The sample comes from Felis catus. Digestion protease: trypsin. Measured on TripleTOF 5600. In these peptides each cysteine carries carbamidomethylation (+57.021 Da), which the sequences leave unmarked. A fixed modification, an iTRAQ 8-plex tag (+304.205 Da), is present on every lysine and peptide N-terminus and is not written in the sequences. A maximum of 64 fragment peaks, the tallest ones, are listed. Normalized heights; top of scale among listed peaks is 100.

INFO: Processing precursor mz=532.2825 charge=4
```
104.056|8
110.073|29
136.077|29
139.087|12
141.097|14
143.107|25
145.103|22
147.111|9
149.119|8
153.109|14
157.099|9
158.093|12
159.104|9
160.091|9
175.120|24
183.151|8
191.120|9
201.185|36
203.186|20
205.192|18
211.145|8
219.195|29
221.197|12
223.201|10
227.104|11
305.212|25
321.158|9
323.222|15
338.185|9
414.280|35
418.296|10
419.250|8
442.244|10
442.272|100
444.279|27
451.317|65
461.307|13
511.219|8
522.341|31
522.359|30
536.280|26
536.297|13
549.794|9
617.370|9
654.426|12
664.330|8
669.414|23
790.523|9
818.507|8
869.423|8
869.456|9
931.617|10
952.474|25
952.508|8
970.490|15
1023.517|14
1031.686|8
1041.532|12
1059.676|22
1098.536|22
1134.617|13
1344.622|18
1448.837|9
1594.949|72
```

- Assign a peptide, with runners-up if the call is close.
  HPESNTAGMDIFAK
Confidence: confident, 99%
Competing matches: -

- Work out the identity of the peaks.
  * 442.272 = b1
* 451.317 = y1
* 414.280 = a1
* 522.359 = y2
* 110.073 = imm. H
* 952.474 = b6-18
* 305.212 = whole tag
* 669.414 = y3
* 1098.536 = b8
* 1344.622 = b10
* 970.490 = b6
* 1023.517 = b7-18
* 1041.532 = b7
* 869.456 = b5

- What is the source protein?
  Chloride intracellular channel protein (CLIC4, A0ABI8AD37), residues 111 to 124.